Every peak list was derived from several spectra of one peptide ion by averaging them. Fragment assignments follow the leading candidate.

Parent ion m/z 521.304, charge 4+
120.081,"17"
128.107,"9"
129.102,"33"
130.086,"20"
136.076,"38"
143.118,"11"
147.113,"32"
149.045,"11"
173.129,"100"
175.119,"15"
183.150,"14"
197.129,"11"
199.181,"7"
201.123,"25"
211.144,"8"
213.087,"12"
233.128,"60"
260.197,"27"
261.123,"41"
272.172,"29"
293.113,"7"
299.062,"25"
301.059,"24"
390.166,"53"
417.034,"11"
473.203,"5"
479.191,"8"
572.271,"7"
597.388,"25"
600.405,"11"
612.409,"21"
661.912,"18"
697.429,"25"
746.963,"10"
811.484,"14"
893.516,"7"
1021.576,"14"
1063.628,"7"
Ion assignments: [(129.10, "y1-H2O+"), (130.09, "y1-NH3+"), (136.08, "imm(Y)"), (147.11, "y1+"), (173.13, "a2+"), (197.13, "internal VP"), (201.12, "b2+"), (233.13, "internal PY-CO"), (260.20, "y2+"), (261.12, "internal PY"), (293.11, "internal YE"), (390.17, "internal PYE"), (572.27, "b5-H2O+"), (597.39, "y11++"), (600.41, "y6+"), (661.91, "y12++"), (697.43, "y13++"), (746.96, "y14++"), (811.48, "y15++")]
Candidates, best first:
1. TVPYEVAEIRPQVGGIIIK (almost certain)
Modifications: none; Elemental formula: C96H160N24O27; Calculated monoisotopic mass: 2081.1885 Da; Bond coverage: 9 of 18; Source protein: Multidrug resistance protein MdtE (mdtE, P37636); Position in protein: 56-74; Species: Escherichia coli; Order not fixed by the main ion series: T1-V2, P3-Y4, I9-V13, G14-I17

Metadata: Sample organism: Escherichia coli. MS2 fragmentation method: HCD.